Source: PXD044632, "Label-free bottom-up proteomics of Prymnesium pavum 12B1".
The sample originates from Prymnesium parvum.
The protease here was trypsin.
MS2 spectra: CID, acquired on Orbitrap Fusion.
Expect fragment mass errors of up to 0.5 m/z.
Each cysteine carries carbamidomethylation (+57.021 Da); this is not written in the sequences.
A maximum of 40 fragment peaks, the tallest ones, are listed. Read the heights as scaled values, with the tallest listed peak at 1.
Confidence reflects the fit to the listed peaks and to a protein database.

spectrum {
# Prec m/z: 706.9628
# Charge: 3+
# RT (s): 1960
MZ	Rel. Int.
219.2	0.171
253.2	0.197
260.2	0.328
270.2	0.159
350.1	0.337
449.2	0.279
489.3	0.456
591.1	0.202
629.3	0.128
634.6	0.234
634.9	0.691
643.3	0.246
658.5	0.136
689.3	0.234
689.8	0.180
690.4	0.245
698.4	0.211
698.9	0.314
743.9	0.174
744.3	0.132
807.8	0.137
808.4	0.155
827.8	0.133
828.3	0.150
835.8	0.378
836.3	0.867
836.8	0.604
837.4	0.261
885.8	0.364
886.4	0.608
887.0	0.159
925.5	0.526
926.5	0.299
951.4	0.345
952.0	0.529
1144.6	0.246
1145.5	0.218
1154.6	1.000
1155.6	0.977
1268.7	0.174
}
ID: SMMVGQNGQGNQGHDQSMGR [fairly confident]
Modifications: none
Elemental formula: C80H131N31O31S3
Calculated mass: 2117.8789 Da
Precursor mass error: -5.8 ppm
Matched intensity: 18%
Bond coverage: 4 of 19
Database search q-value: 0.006
Order not shown by the fragments: S1-M2, Q6-R20
Peak assignments: 807.8 is y15²⁺, 836.3 is y16²⁺, 885.8 is y17²⁺, 634.6 is y18³⁺, 219.2 is b2, 350.1 is b3, 449.2 is b4